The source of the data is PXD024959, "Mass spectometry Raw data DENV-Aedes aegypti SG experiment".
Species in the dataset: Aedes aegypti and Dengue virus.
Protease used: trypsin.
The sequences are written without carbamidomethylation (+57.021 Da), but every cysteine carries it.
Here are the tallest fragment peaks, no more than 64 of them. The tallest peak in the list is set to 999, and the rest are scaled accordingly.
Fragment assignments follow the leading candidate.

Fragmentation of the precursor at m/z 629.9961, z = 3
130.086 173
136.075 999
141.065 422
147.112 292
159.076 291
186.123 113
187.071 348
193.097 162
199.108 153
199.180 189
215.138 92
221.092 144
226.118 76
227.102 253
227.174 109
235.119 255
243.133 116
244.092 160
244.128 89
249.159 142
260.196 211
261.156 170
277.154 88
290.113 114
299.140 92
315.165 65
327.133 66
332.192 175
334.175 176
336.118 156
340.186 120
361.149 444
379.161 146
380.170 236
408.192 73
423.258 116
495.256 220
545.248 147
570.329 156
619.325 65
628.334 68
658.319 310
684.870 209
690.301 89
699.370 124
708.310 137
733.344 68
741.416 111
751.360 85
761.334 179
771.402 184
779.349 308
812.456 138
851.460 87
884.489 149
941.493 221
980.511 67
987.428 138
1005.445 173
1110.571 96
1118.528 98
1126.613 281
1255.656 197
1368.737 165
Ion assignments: {"147.112": "y1", "260.196": "y2", "423.258": "y3", "570.329": "y4", "699.370": "y5", "812.456": "y6", "941.493": "y7", "1126.613": "y9", "1255.656": "y10", "628.334": "y10 2+", "1368.737": "y11", "684.870": "y11 2+", "741.416": "y12 2+", "851.460": "y14 2+", "187.071": "b2", "244.092": "b3", "130.086": "y1-NH3", "277.154": "y4-NH3 2+", "619.325": "y10-H2O 2+", "159.076": "a2", "315.165": "int. EGK", "334.175": "int. GYI", "336.118": "int. DGY", "136.075": "imm. Y"}
Peptide: ADGYILEGKELEFYLK
How sure: very high, 99%
PTMs: none | Molecular formula: C89H134N18O27 | Theoretical neutral mass: 1886.9666 Da | Explained intensity: 43% | Cleavages seen: 13 of 15 | Species: Aedes aegypti | Neutral mass: 1886.966 Da | Order taken from the database: A1-D2, G8-K9